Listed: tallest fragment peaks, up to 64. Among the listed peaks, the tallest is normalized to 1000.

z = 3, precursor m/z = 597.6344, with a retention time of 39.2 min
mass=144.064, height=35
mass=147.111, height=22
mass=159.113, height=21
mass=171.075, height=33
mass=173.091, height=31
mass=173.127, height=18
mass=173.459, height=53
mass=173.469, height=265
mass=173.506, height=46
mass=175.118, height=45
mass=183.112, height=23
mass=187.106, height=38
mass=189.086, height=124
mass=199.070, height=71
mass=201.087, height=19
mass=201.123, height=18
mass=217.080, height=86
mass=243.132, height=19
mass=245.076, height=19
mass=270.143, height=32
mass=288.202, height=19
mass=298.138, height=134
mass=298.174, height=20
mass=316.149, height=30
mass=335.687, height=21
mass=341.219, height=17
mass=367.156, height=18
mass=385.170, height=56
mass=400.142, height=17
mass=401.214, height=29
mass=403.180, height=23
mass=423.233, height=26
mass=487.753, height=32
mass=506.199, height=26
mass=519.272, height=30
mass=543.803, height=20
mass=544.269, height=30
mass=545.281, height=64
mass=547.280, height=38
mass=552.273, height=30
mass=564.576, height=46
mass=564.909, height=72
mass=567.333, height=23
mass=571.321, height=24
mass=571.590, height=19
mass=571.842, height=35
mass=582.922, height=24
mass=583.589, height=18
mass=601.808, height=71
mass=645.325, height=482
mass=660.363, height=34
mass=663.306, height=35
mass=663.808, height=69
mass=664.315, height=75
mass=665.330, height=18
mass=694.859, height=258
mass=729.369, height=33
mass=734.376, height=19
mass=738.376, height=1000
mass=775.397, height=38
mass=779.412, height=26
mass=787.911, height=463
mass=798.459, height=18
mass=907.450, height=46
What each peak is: 175.118 is y1, 288.202 is y2, 423.233 is y7^2+, 487.753 is y8^2+, 552.273 is y9^2+, 601.808 is y10^2+, 645.325 is y11^2+, 694.859 is y12^2+, 738.376 is y13^2+, 787.911 is y14^2+, 217.080 is b2, 316.149 is b3, 403.180 is b4, 729.369 is y13-H2O^2+, 199.070 is b2-H2O, 298.138 is b3-H2O, 385.170 is b4-H2O, 189.086 is a2, 159.113 is internal VS-CO, 173.127 is internal TV-CO, 183.112 is internal TV-H2O, 187.106 is internal VS, 201.123 is internal TV
Putative peptide: DTVSVSVEEGRENTLR (0.99)
PTMs: none
Chemical formula: C72H123N23O30
Calculated mass: 1789.8806 Da
Precursor mass error: +0.4 ppm
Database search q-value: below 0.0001
Measured neutral mass: 1789.881 Da

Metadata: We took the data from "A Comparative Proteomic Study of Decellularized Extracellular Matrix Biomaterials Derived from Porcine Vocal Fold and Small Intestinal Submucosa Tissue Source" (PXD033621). Derived from Sus scrofa. Experimental condition: material: vocal fold; treatment: decellularized. Digest: trypsin. The experiment used Orbitrap Fusion as its mass spectrometer.